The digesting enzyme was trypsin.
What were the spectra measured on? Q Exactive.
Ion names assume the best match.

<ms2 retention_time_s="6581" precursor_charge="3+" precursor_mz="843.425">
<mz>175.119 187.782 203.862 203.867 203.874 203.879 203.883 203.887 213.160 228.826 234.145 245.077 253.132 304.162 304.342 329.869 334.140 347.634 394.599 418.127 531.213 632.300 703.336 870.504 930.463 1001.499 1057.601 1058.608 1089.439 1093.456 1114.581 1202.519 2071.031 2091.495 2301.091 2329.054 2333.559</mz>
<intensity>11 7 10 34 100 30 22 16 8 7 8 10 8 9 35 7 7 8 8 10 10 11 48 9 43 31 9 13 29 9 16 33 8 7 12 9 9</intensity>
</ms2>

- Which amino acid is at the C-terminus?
  R, that is, arginine.

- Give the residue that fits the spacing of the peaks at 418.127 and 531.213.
  The interval measures 113.086 and matches leucine or isoleucine (L/I), residue mass 113.084.

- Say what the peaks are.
  175.119 is y1, 304.162 is y2, 632.300 is y5, 703.336 is y6, 930.463 is y8, 1001.499 is y9, 1114.581 is y10, 418.127 is b3, 531.213 is b4, 1089.439 is b9, 1202.519 is b10

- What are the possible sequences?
  [+42.0106]-MDEIEDKGELLVIANLAEQAER, 99%